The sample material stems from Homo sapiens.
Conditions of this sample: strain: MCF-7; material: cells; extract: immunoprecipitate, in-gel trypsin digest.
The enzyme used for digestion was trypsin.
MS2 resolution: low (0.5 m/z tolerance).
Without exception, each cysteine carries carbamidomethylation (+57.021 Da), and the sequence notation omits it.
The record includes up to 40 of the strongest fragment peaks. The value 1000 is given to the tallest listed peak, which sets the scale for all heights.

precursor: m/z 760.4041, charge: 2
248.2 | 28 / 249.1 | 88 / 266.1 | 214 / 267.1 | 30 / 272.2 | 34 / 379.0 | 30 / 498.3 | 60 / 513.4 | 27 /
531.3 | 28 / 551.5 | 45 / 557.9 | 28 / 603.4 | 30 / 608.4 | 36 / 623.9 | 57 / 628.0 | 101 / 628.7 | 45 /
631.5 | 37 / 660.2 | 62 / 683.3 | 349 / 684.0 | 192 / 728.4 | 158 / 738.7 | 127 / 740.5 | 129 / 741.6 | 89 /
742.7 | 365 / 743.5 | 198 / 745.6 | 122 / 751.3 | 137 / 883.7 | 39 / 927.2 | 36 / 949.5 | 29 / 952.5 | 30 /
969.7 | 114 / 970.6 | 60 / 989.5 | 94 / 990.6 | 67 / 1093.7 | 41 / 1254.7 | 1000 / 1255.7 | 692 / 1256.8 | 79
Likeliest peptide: HQPSTPDPFLKPR 0.99
Precursor error: -0.4 ppm; Matched intensity: 57%; Bonds covered: 5 of 12; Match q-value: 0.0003; Species: Homo sapiens
Ion assignments: b2-H2O (248.2); b2-NH3 (249.1); b2 (266.1); y2 (272.2); y4 (513.4); y11++ (628.0); b6-NH3 (631.5); y5 (660.2); y6-NH3 (740.5); parent-H2O++ (751.3); y8-NH3 (952.5); y8 (969.7); y8 isotope (970.6); b9-H2O (989.5); b9-H2O isotope (990.6); y11 (1254.7); y11 isotope (1255.7)